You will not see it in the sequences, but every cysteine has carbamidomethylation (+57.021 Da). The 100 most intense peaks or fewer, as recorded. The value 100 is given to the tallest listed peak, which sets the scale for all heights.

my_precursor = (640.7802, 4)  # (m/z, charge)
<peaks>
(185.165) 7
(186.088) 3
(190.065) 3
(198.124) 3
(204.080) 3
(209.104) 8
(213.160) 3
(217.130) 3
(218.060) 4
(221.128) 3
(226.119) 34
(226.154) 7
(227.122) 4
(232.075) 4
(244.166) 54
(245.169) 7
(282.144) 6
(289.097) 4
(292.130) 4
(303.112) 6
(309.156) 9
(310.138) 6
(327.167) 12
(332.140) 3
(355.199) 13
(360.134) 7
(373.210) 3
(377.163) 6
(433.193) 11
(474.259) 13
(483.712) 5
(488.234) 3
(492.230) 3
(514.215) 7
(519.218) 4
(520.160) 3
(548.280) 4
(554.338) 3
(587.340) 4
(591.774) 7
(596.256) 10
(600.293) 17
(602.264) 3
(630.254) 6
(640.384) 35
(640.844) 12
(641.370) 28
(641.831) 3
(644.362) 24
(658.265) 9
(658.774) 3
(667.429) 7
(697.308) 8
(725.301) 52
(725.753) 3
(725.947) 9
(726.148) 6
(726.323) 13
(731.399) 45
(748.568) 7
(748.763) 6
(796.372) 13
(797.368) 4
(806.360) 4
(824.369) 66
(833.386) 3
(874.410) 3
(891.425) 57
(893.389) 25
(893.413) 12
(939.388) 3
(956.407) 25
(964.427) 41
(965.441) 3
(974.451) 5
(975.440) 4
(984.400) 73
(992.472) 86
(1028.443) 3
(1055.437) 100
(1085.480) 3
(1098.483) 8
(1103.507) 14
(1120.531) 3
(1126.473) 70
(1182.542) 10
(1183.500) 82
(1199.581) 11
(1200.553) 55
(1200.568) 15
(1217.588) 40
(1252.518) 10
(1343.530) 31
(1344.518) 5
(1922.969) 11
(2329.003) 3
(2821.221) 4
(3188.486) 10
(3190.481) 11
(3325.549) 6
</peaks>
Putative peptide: AHSHYEVCAAGCPQTCSGLTEPK, 99%
PTMs: only the fixed ones; Elemental formula: C105H162N32O37S3; Calculated monoisotopic mass: 2559.0941 Da; Matched intensity: 73%; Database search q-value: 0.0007; Protein match: IgGFc-binding protein (si:dkey-65b12.6, A0A8M6YYG1); Organism: Danio rerio; Residues the ladder does not order: A1-H2, S3-H4, P22-K23
Assigned peaks: 190.065 [int GC-CO], 198.124 [int PQ-CO], 204.080 [int CA-CO], 209.104 [b2], 218.060 [int GC], 226.119 [int PQ], 226.154 [y2-H2O], 227.122 [int PQ+i], 232.075 [int CA], 244.166 [y2], 245.169 [y2+i], 289.097 [int AGC], 303.112 [int CAA], 309.156 [int PQT-H2O], 327.167 [int PQT], 355.199 [y3-H2O], 360.134 [int CAAG], 373.210 [y3], 433.193 [b4], 474.259 [y4], 519.218 [b9-H2O^2], 587.340 [y5], 596.256 [b5], 600.293 [y11-H2O^2], 644.362 [y6], 697.308 [a6], 725.301 [b6], 731.399 [y7], 796.372 [a7], 806.360 [b7-H2O], 824.369 [b7], 891.425 [y8], 956.407 [a8], 975.440 [y9-NH3], 984.400 [b8], 992.472 [y9], 1055.437 [b9], 1098.483 [a10], 1103.507 [y10-NH3], 1120.531 [y10], 1126.473 [b10], 1183.500 [b11], 1199.581 [y11-H2O], 1200.553 [y11-NH3], 1217.588 [y11], 1343.530 [b12]

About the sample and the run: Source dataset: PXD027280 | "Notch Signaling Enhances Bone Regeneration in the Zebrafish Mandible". Origin (species): Danio rerio. The study asks how Notch signaling affects bone regeneration after mandibular injury in zebrafish, using pharmacological Notch inhibition and conditional transgenic Notch stimulation. Proteomics of the regenerating mandible tissue was used to examine how Notch shapes the metabolic landscape of the callus. Sample details: material: regenerating mandible tissue. The protein sample was treated with trypsin for digestion. Recorded on Q Exactive HF. Peaks come from MaxQuant's processed lists, in which most multiply charged fragments are given as 1+.